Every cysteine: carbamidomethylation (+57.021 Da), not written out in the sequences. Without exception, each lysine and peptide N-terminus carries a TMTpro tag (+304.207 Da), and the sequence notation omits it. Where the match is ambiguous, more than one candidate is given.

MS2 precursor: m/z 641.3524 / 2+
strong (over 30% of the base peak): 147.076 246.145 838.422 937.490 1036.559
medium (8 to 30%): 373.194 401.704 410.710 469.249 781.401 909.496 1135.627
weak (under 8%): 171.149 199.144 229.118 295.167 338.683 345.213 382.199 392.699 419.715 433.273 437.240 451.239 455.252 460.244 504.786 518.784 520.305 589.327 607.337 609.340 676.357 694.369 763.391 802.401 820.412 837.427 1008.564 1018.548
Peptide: GASSSSGVVVQ, 99%
Mods: only the fixed ones | Formula: C47[13C]7H93N13[15N]2O20 | Calculated monoisotopic mass: 1280.6897 Da | Protein: Protein stum homolog (Stum, Q0VBF8) | Neutral mass: 1280.690 Da | Peptide ends: one end was not made by the enzyme
Identified fragments:
147.076  y1+
171.149  int VV-CO
199.144  int VV
229.118  y2-NH3+
246.145  y2+
345.213  y3+
433.273  b2+
520.305  b3+
589.327  b4-H2O+
607.337  b4+
676.357  b5-H2O+
694.369  b5+
763.391  b6-H2O+
781.401  b6+
820.412  b7-H2O+
838.422  b7+
909.496  a8+
937.490  b8+
1008.564  a9+
1018.548  b9-H2O+
1036.559  b9+
1135.627  b10+

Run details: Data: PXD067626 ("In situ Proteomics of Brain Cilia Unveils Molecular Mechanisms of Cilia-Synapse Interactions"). Sampled organism(s): Mus musculus. Sample details: extract: streptavidin-enriched biotinylated proteins; fraction: fraction 3. Proteins were digested with trypsin. Acquired with HCD fragmentation.